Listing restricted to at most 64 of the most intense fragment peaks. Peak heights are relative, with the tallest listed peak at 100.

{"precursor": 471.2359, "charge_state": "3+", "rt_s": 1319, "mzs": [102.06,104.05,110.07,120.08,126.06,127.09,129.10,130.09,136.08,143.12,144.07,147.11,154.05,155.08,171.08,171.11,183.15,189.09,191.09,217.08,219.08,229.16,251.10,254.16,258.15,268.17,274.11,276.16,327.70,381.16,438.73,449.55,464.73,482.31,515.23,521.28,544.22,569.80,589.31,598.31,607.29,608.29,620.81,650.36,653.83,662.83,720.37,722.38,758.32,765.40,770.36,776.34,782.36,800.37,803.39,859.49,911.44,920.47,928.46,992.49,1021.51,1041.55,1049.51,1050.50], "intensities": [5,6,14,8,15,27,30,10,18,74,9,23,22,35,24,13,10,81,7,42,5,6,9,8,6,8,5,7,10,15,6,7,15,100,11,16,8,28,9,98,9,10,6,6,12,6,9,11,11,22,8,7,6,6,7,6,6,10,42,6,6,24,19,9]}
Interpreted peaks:
- y1+, 147.11
- y2+, 276.16
- y5+, 650.36
- y6+, 765.40
- y7+, 928.46
- y7++, 464.73
- y8+, 1041.55
- y8++, 521.28
- y9++, 569.80
- y10++, 598.31
- y11++, 662.83
- b2+, 217.08
- b3+, 274.11
- y1-H2O+, 129.10
- y1-NH3+, 130.09
- y2-H2O+, 258.15
- y7-NH3+, 911.44
- y10-H2O++, 589.31
- y11-H2O++, 653.83
- a2+, 189.09
- int GP-CO, 127.09
- int GP, 155.08
- int GPL, 268.17
- imm. E, 102.06
- imm. F, 120.08
- imm. Y, 136.08
Proposed sequence: SEGPLYDRFAEK (prob. 99%)
Chemical formula: C63H94N16O21 | Precursor error: +5.6 ppm | Explained intensity: 53% | Backbone bonds with an ion: 9 of 11 | Source protein: Pyridoxamine 5'-phosphate oxidase N-terminal domain-containing protein (SAMN02745219_02138, A0A1M6HX87)

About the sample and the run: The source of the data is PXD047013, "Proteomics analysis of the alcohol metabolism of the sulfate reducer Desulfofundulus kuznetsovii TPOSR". Species of origin: Desulfofundulus sp. TPOSR. Sample details: strain: TPOSR (DSM 110707); genome: GCF_011393055.1; material: cells; treatment: methanol (20 mM) as electron donor; time: mid-exponential phase. Protein cleavage by trypsin. Data were collected with HCD fragmentation on Orbitrap Exploris 480.